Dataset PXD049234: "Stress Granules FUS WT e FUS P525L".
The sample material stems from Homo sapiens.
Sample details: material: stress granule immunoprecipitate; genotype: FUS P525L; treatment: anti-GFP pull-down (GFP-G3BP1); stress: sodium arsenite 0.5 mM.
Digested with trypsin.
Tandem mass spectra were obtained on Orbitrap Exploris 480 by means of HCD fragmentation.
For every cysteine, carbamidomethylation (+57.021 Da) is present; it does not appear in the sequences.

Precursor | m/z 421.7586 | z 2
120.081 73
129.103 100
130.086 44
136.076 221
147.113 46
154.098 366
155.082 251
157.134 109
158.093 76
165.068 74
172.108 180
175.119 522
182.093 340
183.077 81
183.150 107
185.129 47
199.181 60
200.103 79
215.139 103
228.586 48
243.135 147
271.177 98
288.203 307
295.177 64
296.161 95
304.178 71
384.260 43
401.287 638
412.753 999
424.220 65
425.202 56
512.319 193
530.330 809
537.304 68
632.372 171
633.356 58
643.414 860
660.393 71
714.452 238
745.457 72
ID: QALELLR
Conf.: 98%
Other possibilities: none found
Chemical formula: C37H67N11O11
Theoretical neutral mass: 841.5022 Da
Cleavages seen: 6 of 6
Neutral mass: 841.503 Da
Order taken from the database: none
Peak annotations:
m/z 157.13: AL-28 internal
m/z 158.09: y1-17
m/z 172.11: a2
m/z 175.12: y1
m/z 182.09: b2-18
m/z 183.08: b2-17
m/z 185.13: AL internal
m/z 200.10: b2
m/z 215.14: LE-28 internal
m/z 243.14: LE internal
m/z 271.18: y2-17
m/z 288.20: y2
m/z 295.18: b3-18
m/z 296.16: b3-17
m/z 384.26: y3-17
m/z 401.29: y3
m/z 412.75: prec-18^2
m/z 424.22: b4-18
m/z 425.20: b4-17
m/z 512.32: y4-18
m/z 530.33: y4
m/z 537.30: b5-18
m/z 643.41: y5
m/z 714.45: y6